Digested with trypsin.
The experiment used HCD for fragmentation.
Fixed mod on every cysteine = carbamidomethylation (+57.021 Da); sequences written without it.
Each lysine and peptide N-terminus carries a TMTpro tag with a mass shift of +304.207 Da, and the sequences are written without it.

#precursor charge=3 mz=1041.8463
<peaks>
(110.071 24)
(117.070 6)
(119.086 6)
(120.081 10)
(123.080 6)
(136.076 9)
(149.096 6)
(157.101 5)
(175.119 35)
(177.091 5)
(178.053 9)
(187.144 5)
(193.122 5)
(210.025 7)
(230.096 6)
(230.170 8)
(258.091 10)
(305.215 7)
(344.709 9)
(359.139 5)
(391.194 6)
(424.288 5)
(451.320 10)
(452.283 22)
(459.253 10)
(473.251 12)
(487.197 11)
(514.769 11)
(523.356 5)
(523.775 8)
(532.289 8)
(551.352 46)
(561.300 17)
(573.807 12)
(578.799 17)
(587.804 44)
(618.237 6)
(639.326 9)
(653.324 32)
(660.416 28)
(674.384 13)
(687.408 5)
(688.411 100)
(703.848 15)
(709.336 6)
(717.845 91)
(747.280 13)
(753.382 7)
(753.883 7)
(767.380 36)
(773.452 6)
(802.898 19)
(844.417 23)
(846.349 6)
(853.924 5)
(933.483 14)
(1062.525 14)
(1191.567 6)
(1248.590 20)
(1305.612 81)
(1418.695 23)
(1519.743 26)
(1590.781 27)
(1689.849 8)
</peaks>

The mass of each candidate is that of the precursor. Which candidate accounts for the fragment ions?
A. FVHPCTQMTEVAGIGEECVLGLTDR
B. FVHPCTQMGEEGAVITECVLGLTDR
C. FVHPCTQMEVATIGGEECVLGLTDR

Candidate C, FVHPCTQMEVATIGGEECVLGLTDR. b and y ions matched: 19 for A, 15 for B and 25 for C.

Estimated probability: 99%
Interpreted peaks:
110.071  imm H
120.081  imm F
175.119  y1
230.096  int(PC-CO)
258.091  int(PC)
305.215  cleaved tag
344.709  b3^2
359.139  int(PCT)
391.194  y3
424.288  a1
452.283  b1
473.251  b5^2
487.197  int(PCTQ)
514.769  b6-H2O^2
523.356  a2
523.775  b6^2
551.352  b2
561.300  y5
578.799  b7-H2O^2
587.804  b7^2
618.237  int(PCTQM)
653.324  b8^2
660.416  a3
674.384  y6
688.411  b3
709.336  b9-NH3^2
717.845  b9^2
747.280  int(PCTQME)
767.380  b10^2
773.452  y7
802.898  b11^2
844.417  b12-H2O^2
933.483  y8
1062.525  y9
1191.567  y10
1248.590  y11
1305.612  y12
1418.695  y13
1519.743  y14
1590.781  y15
1689.849  y16